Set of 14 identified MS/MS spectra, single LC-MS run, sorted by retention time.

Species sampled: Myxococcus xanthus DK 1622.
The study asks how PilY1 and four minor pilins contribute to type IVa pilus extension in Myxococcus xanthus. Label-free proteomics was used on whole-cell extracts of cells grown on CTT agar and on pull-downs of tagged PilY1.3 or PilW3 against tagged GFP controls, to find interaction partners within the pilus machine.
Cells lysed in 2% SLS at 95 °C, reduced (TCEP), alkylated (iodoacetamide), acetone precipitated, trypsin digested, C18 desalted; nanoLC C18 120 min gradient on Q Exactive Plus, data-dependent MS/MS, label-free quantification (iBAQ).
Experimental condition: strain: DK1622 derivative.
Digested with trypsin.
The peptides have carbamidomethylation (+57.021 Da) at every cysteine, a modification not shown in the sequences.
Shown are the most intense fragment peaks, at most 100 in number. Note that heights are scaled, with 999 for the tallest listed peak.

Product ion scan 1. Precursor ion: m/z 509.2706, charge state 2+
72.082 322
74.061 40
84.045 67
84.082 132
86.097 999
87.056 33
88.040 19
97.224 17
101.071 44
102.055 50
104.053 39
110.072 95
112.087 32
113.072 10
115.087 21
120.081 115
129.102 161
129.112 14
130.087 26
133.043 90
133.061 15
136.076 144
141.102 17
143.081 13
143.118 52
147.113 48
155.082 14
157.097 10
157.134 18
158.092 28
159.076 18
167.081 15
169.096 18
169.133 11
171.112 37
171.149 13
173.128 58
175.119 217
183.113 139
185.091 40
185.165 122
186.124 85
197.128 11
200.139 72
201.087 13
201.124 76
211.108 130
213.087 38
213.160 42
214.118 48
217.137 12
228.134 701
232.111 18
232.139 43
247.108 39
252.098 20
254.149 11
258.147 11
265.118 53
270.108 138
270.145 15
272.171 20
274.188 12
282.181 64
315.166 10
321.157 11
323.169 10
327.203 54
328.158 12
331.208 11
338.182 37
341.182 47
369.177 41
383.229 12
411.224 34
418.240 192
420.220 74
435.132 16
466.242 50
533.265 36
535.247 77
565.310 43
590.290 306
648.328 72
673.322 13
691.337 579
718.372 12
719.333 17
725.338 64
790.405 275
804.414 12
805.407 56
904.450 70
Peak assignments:
mz,ion
175.119,y1
232.139,y2
331.208,y3
418.240,y4
533.265,y5
590.290,y6
691.337,y7
790.405,y8
904.450,y9
228.134,b2
327.203,b3
158.092,y1-NH3
673.322,y7-H2O
211.108,b2-NH3
411.224,b4-NH3
200.139,a2
129.102,int(VG-CO)
157.097,int(VG)
159.076,int(TG)
173.128,int(VT-CO)
183.113,int(VT-H2O)
186.124,int(NV-CO)
201.124,int(VT)
214.118,int(NV)
258.147,int(VTG)
315.166,int(NVT)
72.082,V immonium
74.061,T immonium
86.097,L/I immonium
87.056,N immonium
88.040,D immonium
112.087,R-NH3 immonium
Likeliest peptide: LNVTGDSVGR
Posterior probability: 99%
Calculated mass: 1016.5251 Da
Source protein: von Willebrand factor type A domain protein (MXAN_2537, Q1D9B7)

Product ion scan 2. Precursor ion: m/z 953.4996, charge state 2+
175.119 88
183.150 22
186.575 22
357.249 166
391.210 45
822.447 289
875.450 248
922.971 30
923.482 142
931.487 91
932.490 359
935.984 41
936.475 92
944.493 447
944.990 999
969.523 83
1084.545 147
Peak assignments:
mz,ion
175.119,y1
822.447,y7
391.210,b3
969.523,b8
1084.545,b9
944.493,precursor-H2O(2+)
944.990,precursor-NH3(2+)
Likeliest peptide: FSRPVRPEDTITFQGR
Posterior probability: 90%
Calculated mass: 1904.9857 Da
Source protein: MaoC domain protein (MXAN_3019, Q1D7Z5)

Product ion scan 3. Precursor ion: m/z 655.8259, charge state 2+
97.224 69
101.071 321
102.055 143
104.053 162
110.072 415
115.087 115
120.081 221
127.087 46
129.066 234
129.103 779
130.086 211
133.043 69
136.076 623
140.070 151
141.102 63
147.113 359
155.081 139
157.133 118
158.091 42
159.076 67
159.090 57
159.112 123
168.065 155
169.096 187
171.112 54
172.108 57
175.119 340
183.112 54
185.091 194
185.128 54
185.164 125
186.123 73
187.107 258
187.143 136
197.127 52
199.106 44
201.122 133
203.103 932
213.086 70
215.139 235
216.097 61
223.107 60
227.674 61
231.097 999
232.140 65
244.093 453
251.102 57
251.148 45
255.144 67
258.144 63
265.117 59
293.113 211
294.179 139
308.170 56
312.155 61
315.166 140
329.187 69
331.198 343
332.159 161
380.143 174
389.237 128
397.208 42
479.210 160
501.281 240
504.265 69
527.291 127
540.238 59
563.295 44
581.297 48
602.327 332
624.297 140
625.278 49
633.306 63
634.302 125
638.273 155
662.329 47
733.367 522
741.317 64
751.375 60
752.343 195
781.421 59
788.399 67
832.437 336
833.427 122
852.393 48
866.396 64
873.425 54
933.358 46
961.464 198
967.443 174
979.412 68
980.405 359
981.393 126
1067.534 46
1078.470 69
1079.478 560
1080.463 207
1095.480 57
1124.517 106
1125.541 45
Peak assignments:
mz,ion
175.119,y1
501.281,y5
602.327,y6
733.367,y7
832.437,y8
961.464,y9
187.107,b2
479.210,b4
158.091,y1-NH3
169.096,b2-H2O
332.159,b3-H2O
159.112,a2
380.143,int(SYE)
102.055,E immonium
104.053,M immonium
136.076,Y immonium
Likeliest peptide: VSYEVMTPSAAR
Posterior probability: 99%
Calculated mass: 1309.6336 Da
Source protein: pre-crRNA processing endonuclease (MXAN_7019, Q1CWU1)

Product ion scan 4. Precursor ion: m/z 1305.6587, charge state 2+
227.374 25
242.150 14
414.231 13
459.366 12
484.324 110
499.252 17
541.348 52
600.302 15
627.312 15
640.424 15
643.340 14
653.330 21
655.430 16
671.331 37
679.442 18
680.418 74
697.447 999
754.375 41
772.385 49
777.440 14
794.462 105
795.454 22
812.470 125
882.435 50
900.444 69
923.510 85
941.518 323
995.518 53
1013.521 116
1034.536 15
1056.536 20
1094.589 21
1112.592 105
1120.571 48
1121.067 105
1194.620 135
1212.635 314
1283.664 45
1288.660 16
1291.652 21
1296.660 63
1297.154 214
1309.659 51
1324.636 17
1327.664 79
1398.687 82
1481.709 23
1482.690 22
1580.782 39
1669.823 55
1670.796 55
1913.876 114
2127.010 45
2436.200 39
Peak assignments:
mz,ion
484.324,y4
640.424,y5
697.447,y6
242.150,b2
499.252,b5
600.302,b6
671.331,b7
772.385,b8
900.444,b9
1013.521,b10
1112.592,b11
1283.664,b13
1398.687,b14
1669.823,b17
680.418,y6-NH3
794.462,y7-NH3
923.510,y8-NH3
1194.620,y11-NH3
1309.659,y12-NH3
653.330,b7-H2O
754.375,b8-H2O
882.435,b9-H2O
995.518,b10-H2O
1094.589,b11-H2O
643.340,a7
1296.660,precursor-NH3(2+)
1297.154,precursor-NH3(2+) iso1
Likeliest peptide: IQEGATATQIVGNDGVDENGRPIVR with an M+1 precursor
Posterior probability: 90%
Calculated mass: 2608.3205 Da

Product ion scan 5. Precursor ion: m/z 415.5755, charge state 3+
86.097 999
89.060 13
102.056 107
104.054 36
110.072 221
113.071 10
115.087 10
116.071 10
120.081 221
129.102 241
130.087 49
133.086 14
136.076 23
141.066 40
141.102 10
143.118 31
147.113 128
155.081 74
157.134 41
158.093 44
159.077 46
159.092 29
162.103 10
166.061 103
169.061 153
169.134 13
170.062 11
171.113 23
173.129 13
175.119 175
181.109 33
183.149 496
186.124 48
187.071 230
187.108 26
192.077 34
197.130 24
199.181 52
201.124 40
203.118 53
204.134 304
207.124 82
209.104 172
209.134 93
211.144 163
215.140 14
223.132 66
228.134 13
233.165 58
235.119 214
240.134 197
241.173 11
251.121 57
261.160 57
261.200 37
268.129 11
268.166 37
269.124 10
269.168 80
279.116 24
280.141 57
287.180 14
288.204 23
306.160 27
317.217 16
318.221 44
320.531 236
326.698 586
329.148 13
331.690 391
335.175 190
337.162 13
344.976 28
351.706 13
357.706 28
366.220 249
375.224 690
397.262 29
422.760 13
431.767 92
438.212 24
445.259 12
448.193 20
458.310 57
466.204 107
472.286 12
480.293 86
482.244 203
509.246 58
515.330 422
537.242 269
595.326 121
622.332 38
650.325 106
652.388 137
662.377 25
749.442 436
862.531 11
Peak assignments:
mz,ion
175.119,y1
288.204,y2
458.310,y4
515.330,y5
652.388,y6
326.698,y6(2+)
749.442,y7
375.224,y7(2+)
862.531,y8
431.767,y8(2+)
480.293,y9(2+)
320.531,y9(3+)
187.071,b2
158.093,y1-NH3
169.061,b2-H2O
268.129,b3-H2O
102.056,a1
159.077,a2
143.118,int(GL-CO)
169.134,int(VP-CO)
171.113,int(GL)
183.149,int(PL-CO)
197.130,int(VP)
207.124,int(PH-CO)
211.144,int(PL)
228.134,int(GGL)
235.119,int(PH)
445.259,int(PLPH)
86.097,L/I immonium
110.072,H immonium
Likeliest peptide: EGVPLPHGGLLR
Posterior probability: 99%
Calculated mass: 1243.7037 Da
Source protein: PhoH family protein (MXAN_3188, Q1D7I4)
Looks chimeric with: AHAGEALLFMGK, 3+, precursor 415.55. Ions: y1 147.113, y2 204.134, b2 209.104, b3 280.141, y3 335.175, b4 337.162, b5 466.204, y4 482.244, b6 537.242, y5 595.326, b7 650.325

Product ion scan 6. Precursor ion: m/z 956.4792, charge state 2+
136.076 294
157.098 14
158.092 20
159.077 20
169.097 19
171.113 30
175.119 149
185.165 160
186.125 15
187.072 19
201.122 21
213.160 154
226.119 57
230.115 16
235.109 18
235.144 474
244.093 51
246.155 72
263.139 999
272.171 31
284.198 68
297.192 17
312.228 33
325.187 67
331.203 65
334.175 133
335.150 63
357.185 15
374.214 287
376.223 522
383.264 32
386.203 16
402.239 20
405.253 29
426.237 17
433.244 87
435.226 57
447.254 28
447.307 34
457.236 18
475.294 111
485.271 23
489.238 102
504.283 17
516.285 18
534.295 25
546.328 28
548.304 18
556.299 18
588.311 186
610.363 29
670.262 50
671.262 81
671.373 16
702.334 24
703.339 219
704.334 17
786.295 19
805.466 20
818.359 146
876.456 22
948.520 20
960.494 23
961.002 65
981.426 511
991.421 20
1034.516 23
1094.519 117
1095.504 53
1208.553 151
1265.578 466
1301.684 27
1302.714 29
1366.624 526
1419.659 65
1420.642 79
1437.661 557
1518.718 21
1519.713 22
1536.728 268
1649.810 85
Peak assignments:
mz,ion
175.119,y1
246.155,y2
374.214,y3
489.238,y4
588.311,y5
703.339,y6
818.359,y7
981.426,y8
1094.519,y9
1208.553,y10
1265.578,y11
1366.624,y12
1437.661,y13
1536.728,y14
1649.810,y15
263.139,b2
376.223,b3
475.294,b4
546.328,b5
158.092,y1-NH3
357.185,y3-NH3
1419.659,y13-H2O
1420.642,y13-NH3
1518.718,y14-H2O
1519.713,y14-NH3
235.144,a2
159.077,int(TG)
171.113,int(VA)
185.165,int(VI-CO)
213.160,int(VI)
230.115,int(ATG)
244.093,int(DQ)
284.198,int(IVA)
312.228,int(VIV)
383.264,int(VIVA)
386.203,int(TGNI)
136.076,Y immonium
Likeliest peptide: YVIVATGNIYDDVDQAR
Posterior probability: 99%
Calculated mass: 1910.9374 Da
Source protein: D-lysine 5,6-aminomutase, alpha subunit (kamD, Q1D462)

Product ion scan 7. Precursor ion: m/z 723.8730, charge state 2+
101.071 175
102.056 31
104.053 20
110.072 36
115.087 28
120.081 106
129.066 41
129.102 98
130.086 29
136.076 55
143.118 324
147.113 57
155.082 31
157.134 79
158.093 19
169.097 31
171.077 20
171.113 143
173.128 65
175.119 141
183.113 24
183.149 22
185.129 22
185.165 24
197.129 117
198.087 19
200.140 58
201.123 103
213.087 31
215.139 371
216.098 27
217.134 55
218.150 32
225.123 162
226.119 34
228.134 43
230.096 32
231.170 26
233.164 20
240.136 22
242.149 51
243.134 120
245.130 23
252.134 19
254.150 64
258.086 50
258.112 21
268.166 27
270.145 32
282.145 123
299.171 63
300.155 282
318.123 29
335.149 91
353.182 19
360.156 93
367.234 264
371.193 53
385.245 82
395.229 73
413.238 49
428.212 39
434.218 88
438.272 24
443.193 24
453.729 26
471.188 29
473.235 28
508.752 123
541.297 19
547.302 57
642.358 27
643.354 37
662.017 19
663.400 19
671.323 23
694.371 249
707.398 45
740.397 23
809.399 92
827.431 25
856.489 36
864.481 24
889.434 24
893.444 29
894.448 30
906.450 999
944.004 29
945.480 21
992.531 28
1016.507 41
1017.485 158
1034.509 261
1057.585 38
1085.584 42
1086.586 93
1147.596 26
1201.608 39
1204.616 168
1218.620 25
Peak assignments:
mz,ion
175.119,y1
335.149,y2
434.218,y3
547.302,y4
694.371,y5
809.399,y6
906.450,y7
453.729,y7(2+)
1034.509,y8
1147.596,y9
1204.616,y10
243.134,b2
300.155,b3
413.238,b4
541.297,b5
158.093,y1-NH3
318.123,y2-NH3
1016.507,y8-H2O
1017.485,y8-NH3
508.752,y8-H2O(2+)
225.123,b2-H2O
282.145,b3-H2O
395.229,b4-H2O
102.056,a1
215.139,a2
385.245,a4
143.118,int(IG-CO)
171.113,int(IG)
213.087,int(PD)
226.119,int(QP)
242.149,int(IQ)
299.171,int(GIQ)
360.156,int(PDF)
101.071,Q immonium
120.081,F immonium
Likeliest peptide: EIGIQPDFLVCR
Posterior probability: 99%
Calculated mass: 1445.7337 Da
Source protein: CTP synthase (pyrG, Q1DDB7)

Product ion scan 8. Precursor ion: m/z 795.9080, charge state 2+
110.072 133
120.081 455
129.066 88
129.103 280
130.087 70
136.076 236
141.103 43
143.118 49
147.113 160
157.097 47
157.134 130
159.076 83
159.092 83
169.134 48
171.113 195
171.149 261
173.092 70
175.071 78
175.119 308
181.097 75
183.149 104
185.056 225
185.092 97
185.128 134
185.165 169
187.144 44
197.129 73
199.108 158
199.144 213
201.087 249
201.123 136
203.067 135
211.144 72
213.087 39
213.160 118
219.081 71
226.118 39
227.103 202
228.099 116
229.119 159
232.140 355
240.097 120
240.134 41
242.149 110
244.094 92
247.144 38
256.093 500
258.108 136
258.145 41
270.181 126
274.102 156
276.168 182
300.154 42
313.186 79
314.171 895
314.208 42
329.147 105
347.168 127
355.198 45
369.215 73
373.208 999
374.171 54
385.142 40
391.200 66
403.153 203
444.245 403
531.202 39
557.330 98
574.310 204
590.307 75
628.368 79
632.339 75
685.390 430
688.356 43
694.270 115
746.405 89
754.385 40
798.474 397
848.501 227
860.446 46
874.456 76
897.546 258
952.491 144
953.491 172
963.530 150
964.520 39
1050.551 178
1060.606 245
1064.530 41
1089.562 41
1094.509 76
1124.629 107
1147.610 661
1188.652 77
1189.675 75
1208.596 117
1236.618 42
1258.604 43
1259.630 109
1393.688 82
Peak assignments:
mz,ion
147.113,y1
373.208,y3
444.245,y4
557.330,y5
628.368,y6
685.390,y7
798.474,y8
897.546,y9
1060.606,y10
1188.652,y11
203.067,b2
274.102,b3
531.202,b5
694.270,b6
129.103,y1-H2O
130.087,y1-NH3
258.145,y2-H2O
355.198,y3-H2O
185.056,b2-H2O
256.093,b3-H2O
175.071,a2
242.149,int(LGA)
270.181,int(VLG)
313.186,int(GALA)
329.147,int(AEQ)
391.200,int(QYV)
136.076,Y immonium
Likeliest peptide: DSAEQYVLGALAPEK
Posterior probability: 99%
Calculated mass: 1589.7937 Da
Source protein: Uncharacterized protein (MXAN_1513, Q1DC58)

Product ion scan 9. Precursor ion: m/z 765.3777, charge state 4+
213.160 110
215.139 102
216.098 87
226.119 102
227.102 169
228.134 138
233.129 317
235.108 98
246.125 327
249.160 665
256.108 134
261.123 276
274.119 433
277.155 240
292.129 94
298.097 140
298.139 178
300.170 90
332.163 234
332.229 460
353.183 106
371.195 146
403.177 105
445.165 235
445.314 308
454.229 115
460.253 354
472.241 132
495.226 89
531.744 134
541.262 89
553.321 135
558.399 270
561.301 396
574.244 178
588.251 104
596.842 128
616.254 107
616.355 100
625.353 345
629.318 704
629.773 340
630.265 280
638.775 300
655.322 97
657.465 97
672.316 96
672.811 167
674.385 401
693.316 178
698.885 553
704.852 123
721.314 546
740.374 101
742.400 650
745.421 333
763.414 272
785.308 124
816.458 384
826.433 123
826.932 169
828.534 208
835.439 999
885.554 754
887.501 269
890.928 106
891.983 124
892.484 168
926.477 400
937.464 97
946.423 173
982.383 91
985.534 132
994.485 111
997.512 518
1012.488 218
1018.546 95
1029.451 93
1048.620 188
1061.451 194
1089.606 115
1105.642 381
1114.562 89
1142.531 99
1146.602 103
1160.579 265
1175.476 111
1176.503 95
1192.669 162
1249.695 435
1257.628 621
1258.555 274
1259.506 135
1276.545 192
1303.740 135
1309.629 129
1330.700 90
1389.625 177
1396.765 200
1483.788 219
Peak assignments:
mz,ion
332.229,y3
445.314,y4
558.399,y5
657.465,y6
828.534,y8
885.554,y9
1048.620,y10
1105.642,y11
553.321,y11(2+)
1192.669,y12
596.842,y12(2+)
1249.695,y13
625.353,y13(2+)
1396.765,y14
698.885,y14(2+)
1483.788,y15
742.400,y15(2+)
835.439,y16(2+)
891.983,y17(2+)
277.155,b2
574.244,b4
721.314,b5
946.423,b7
1061.451,b8
588.251,b9(2+)
1276.545,b10
638.775,b10(2+)
1389.625,b11
826.433,y16-H2O(2+)
826.932,y16-NH3(2+)
1259.506,b10-NH3
629.773,b10-H2O(2+)
630.265,b10-NH3(2+)
249.160,a2
693.316,a5
213.160,int(VL)
215.139,int(TI)
216.098,int(NT)
226.119,int(PQ)
235.108,int(SF)
246.125,int(WS-CO)
256.108,int(WS-H2O)
274.119,int(WS)
292.129,int(SFG)
298.097,int(CH)
300.170,int(IW)
445.165,int(CHF)
892.484,y17(2+) iso1
Likeliest peptide: YICHFPQDNTIWSFGSGYGGNVLLGKK
Posterior probability: 99%
Calculated mass: 3057.4807 Da
Source protein: Phosphoenolpyruvate carboxykinase [GTP] (pckG, Q1DCV2)

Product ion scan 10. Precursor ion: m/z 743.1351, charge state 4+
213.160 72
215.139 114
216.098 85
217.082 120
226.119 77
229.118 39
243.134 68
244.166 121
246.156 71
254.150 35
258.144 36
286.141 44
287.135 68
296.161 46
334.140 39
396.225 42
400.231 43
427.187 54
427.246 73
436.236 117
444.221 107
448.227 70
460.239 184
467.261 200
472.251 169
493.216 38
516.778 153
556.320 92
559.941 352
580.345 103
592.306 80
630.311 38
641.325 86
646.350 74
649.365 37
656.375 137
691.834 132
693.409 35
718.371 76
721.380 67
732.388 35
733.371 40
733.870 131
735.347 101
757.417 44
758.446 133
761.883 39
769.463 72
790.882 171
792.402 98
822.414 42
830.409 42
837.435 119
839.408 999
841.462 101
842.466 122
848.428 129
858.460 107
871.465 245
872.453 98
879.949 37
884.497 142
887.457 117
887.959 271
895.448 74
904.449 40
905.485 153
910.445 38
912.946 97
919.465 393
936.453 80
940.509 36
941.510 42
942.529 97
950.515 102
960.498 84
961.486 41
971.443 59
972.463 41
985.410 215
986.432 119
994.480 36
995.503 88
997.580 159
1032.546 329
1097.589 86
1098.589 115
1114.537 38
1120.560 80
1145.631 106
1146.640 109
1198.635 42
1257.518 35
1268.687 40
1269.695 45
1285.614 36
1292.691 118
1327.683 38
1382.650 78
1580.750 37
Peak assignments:
mz,ion
444.221,y4
287.135,y5(2+)
985.410,y9
493.216,y9(2+)
1285.614,y12
1382.650,y13
691.834,y13(2+)
1580.750,y15
790.882,y15(2+)
839.408,y16(2+)
559.941,y16(3+)
912.946,y17(2+)
217.082,b2
735.347,b8
848.428,b9
919.465,b10
460.239,b10(2+)
1032.546,b11
516.778,b11(2+)
1145.631,b12
1292.691,b13
427.187,y4-NH3
830.409,b9-H2O
226.119,int(AGP)
254.150,int(GPV)
296.161,int(PPT)
1146.640,b12 iso1
Likeliest peptide: DTGHAGPVLALLFPPTPTAKPGEEEPGDR
Posterior probability: 90%
Calculated mass: 2968.4931 Da
Source protein: WD domain G-beta repeat/PBS lyase HEAT-like repeat protein (MXAN_0142, Q1DFZ8)

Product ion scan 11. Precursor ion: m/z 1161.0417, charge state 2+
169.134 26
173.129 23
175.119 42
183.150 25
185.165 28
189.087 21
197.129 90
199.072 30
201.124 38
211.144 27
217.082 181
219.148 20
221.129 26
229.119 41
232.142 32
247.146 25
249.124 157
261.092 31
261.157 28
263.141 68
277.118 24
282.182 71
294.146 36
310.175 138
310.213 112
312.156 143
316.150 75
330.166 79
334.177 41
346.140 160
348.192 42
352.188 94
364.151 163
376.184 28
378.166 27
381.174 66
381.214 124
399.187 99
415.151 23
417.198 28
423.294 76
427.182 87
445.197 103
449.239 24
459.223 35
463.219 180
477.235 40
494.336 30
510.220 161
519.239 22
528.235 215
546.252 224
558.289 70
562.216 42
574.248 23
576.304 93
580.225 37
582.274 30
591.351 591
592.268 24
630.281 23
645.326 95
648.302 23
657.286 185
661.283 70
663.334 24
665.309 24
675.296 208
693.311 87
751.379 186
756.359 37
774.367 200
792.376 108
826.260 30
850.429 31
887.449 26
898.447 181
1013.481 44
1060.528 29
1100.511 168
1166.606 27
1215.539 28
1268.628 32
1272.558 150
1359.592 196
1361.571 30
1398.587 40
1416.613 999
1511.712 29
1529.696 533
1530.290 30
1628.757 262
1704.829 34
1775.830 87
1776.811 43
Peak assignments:
mz,ion
310.175,y2
381.214,y3
591.351,y5
751.379,y6
898.447,y7
1013.481,y8
1100.511,y9
1215.539,y10
1272.558,y11
1359.592,y12
1416.613,y13
1529.696,y14
1628.757,y15
1775.830,y16
217.082,b2
330.166,b3
445.197,b4
693.311,b6
792.376,b7
1398.587,y13-H2O
199.072,b2-H2O
312.156,b3-H2O
427.182,b4-H2O
528.235,b5-H2O
675.296,b6-H2O
774.367,b7-H2O
887.449,b8-H2O
189.087,a2
417.198,a4
173.129,int(SI-CO)
183.150,int(PL-CO)
201.124,int(SI)
211.144,int(PL)
219.148,int(FV-CO)
221.129,int(TF-CO)
229.119,int(ID)
247.146,int(FV)
249.124,int(TF)
282.182,int(PLA)
316.150,int(SID)
346.140,int(DTF-H2O)
348.192,int(TFV)
364.151,int(DTF)
463.219,int(DTFV)
477.235,int(IDTF)
Likeliest peptide: ESIDTFVIGSGDSDFCPLAYK
Posterior probability: 99%
Calculated mass: 2320.0569 Da
Source protein: HTH OST-type domain-containing protein (MXAN_0030, Q1DGB0)

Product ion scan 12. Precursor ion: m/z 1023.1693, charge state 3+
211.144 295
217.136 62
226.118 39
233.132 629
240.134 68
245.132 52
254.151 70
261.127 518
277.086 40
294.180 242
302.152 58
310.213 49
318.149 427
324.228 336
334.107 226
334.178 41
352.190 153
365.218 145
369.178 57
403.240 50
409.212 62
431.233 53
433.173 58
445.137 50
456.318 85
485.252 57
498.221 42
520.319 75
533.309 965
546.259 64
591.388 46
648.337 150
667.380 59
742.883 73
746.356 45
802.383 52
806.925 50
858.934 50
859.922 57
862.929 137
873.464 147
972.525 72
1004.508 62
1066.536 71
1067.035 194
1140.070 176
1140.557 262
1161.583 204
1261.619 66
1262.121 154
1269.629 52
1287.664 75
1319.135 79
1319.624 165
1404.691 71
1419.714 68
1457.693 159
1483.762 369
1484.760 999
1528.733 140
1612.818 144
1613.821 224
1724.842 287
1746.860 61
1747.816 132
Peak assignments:
mz,ion
294.180,y2
365.218,y3
533.309,y5
648.337,y6
1161.583,y11
802.383,y15(2+)
858.934,y16(2+)
1066.536,y20(2+)
1140.070,y21(2+)
1261.619,y23(2+)
1319.135,y24(2+)
261.127,b2
318.149,b3
431.233,b4
546.259,b5
1528.733,y14-H2O
254.151,b3-CH4SO
233.132,a2
403.240,a4
240.134,int(PAA)
1262.121,y23(2+) iso1
Likeliest peptide: M[Oxidation]LGLDGWFSTNILGNRDGEVLDDPAAFK
Posterior probability: 90%
Calculated mass: 3066.4757 Da
Source protein: Myo-inositol-1-phosphate synthase (MXAN_0452, Q1DF51)

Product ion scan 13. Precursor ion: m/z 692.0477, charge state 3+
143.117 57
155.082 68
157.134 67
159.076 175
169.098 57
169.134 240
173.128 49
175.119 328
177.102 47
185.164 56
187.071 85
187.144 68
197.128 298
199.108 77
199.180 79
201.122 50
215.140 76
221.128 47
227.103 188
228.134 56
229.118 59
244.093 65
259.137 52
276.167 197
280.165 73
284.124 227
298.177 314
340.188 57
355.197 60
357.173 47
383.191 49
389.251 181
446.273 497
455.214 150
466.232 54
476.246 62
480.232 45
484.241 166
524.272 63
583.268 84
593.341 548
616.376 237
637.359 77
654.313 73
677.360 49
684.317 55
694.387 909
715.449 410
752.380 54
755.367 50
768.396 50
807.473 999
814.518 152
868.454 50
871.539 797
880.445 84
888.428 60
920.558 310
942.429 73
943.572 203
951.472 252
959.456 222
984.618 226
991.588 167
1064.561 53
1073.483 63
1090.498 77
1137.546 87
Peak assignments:
mz,ion
175.119,y1
276.167,y2
389.251,y3
616.376,y5
715.449,y6
814.518,y7
871.539,y8
984.618,y9
155.082,b2
888.428,b10
959.456,b11
1090.498,b12
259.137,y2-NH3
942.429,b11-NH3
1073.483,b12-NH3
Likeliest peptide: GPGSALYGANAMLGVVNIITR
Posterior probability: 90%
Calculated mass: 2073.1041 Da
Source protein: TonB-dependent receptor (MXAN_6044, Q1CZJ4)

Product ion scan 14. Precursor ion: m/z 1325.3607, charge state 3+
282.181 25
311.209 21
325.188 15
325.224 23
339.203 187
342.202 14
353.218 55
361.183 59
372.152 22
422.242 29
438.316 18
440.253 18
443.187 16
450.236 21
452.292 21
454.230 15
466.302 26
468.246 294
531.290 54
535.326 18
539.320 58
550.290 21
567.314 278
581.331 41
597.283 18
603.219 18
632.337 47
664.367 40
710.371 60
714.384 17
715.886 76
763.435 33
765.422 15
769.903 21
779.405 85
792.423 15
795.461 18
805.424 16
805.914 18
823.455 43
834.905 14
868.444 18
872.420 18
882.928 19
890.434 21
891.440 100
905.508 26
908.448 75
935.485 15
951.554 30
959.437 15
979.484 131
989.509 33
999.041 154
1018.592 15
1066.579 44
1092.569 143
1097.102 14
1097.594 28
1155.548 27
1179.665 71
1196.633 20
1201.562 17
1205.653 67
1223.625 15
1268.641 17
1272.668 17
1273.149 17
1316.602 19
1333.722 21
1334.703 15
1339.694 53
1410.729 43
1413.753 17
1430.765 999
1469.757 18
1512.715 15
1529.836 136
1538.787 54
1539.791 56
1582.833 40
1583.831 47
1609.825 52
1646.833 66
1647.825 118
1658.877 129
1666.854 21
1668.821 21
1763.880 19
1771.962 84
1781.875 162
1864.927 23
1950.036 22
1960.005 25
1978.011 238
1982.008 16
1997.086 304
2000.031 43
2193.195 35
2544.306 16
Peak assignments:
mz,ion
361.183,y3
531.290,y5
632.337,y6
779.405,y7
908.448,y8
979.484,y9
1092.569,y10
1205.653,y11
1333.722,y12
1430.765,y13
715.886,y13(2+)
1529.836,y14
765.422,y14(2+)
1658.877,y15
1771.962,y16
1997.086,y18
999.041,y18(2+)
2193.195,y20
1097.102,y20(2+)
282.181,b3
353.218,b4
466.302,b5
581.331,b6
710.371,b7
823.455,b8
951.554,b9
1066.579,b10
1179.665,b11
1339.694,b12
1410.729,b13
1538.787,b14
769.903,b14(2+)
1609.825,b15
805.424,b15(2+)
1666.854,b16
1781.875,b17
891.440,b17(2+)
1978.011,b19
989.509,b19(2+)
2544.306,b24
890.434,y8-H2O
1763.880,b17-H2O
882.928,b17-NH3(2+)
325.224,a4
795.461,a8
325.188,int(VPQ)
339.203,int(PQL)
342.202,int(LEV)
372.152,int(QAGD)
422.242,int(PVPQ)
454.230,int(EVPQ)
468.246,int(PQLE)
535.326,int(PVPQL)
567.314,int(PQLEV)
664.367,int(PVPQLE)
1539.791,b14 iso1
Likeliest peptide: LPAALDELKDLCAQAGDPVPQLEVPQILAEFTGLGER
Posterior probability: 99%
Calculated mass: 3973.0507 Da
Source protein: Adenylosuccinate synthetase (purA, Q1D936)